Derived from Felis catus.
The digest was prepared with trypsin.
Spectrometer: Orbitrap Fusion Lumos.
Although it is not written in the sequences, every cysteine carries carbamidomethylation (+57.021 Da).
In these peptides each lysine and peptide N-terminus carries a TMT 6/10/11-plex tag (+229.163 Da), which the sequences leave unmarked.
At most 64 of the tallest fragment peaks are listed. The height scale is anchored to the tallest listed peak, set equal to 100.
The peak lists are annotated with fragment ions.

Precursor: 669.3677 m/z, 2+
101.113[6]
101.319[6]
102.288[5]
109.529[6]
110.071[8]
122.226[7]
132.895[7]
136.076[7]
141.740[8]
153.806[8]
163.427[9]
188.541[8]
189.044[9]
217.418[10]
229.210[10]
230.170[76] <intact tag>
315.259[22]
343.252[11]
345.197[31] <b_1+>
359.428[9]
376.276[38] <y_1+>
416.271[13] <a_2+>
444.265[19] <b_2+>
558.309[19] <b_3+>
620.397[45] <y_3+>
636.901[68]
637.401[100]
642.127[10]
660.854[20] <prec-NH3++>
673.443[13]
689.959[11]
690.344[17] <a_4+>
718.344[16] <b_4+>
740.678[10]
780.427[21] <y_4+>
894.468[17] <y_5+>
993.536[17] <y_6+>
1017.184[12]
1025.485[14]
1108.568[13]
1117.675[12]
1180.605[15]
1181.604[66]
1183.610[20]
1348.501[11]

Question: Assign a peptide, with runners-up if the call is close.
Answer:
#1 DVNCPFK, very high

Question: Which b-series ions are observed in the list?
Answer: b1, b2, b3 and b4.

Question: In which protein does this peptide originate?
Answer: RNA transcription, translation and transport factor protein (RTRAF, A0ABI7WF55), residues 66 to 72.

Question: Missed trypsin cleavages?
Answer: Zero.